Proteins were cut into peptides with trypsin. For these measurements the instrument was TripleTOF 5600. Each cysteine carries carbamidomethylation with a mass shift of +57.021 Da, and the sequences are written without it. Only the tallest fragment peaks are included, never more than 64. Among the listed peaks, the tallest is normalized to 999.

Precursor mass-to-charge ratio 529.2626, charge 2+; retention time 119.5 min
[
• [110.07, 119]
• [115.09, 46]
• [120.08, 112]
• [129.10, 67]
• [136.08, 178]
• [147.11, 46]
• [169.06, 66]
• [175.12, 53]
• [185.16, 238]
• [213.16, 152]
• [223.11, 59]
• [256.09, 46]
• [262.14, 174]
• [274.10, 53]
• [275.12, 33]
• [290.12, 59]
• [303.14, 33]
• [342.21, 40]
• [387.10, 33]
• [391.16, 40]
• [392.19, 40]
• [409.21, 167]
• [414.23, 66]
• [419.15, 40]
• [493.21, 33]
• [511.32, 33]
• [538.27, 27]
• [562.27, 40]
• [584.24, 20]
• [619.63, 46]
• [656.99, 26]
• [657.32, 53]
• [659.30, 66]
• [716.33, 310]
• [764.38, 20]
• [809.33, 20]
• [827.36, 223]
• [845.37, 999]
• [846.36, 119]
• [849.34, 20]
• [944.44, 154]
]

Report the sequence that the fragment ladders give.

With m/z 529.2626 and charge 2+, the precursor has a neutral mass of 1056.511 Da.

The y ions, taken from the C-terminus, build up from water plus a proton (19.018):
y1 147.11: +128.09 = K
y2 262.14: +115.03 = D
y3 409.21: +147.07 = F
y5 659.30: +250.09 = a gap that could be S + Y
y6 716.33: +57.03 = G
y7 845.37: +129.04 = E
y8 944.44: +99.07 = V
Remainder from the last y ion to MH+: 113.08 = L/I

These singly charged ions give only part of the sequence: LVEG{250.09}FDK. L stands for leucine or isoleucine, which have the same mass.

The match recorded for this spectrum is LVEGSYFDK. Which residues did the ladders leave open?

SY weighs 250.095, for the gap of 250.09.
Calculated mass 1056.513 Da; observed 1056.511 Da.

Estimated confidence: 99%
Interpreted peaks: 120.08 [immonium F], 129.10 [y1-H2O], 136.08 [immonium Y], 147.11 [y1], 185.16 [a2], 213.16 [b2], 256.09 [internal EGS-H2O], 262.14 [y2], 274.10 [internal EGS], 409.21 [y3], 659.30 [y5], 716.33 [y6], 827.36 [y7-H2O], 845.37 [y7], 944.44 [y8]